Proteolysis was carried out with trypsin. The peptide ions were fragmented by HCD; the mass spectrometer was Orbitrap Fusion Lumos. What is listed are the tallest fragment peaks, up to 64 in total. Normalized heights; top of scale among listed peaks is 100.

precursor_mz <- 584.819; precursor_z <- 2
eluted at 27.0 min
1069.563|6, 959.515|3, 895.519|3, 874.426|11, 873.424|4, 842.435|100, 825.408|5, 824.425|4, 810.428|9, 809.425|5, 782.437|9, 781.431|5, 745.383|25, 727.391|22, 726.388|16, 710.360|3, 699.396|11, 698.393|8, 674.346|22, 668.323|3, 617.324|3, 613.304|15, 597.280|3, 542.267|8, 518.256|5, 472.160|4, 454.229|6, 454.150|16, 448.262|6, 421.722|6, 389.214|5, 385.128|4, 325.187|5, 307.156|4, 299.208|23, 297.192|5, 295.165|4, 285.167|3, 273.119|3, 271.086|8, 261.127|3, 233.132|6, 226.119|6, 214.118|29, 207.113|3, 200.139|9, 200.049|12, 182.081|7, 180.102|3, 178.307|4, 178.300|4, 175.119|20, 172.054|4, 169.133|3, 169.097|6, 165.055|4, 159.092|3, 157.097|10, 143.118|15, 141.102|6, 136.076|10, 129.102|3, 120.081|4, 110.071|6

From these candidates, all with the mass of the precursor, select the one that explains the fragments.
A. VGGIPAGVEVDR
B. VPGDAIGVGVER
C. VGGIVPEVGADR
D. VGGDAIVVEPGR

Candidate A: VGGIPAGVEVDR. Matches among the b and y ions: 11 for A, 2 for B, 6 for C and 4 for D.

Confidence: very strong
Marked peaks: 129.102 [a2], 141.102 [internal PA-CO], 157.097 [b2], 169.097 [internal PA], 175.119 [y1], 214.118 [b3], 226.119 [internal PAG], 273.119 [y2-NH3], 325.187 [internal GGIP], 389.214 [y3], 421.722 [y8++], 454.229 [internal PAGVE], 518.256 [y4], 617.324 [y5], 674.346 [y6], 745.383 [y7], 824.425 [y8-H2O], 825.408 [y8-NH3], 842.435 [y8], 1069.563 [y11]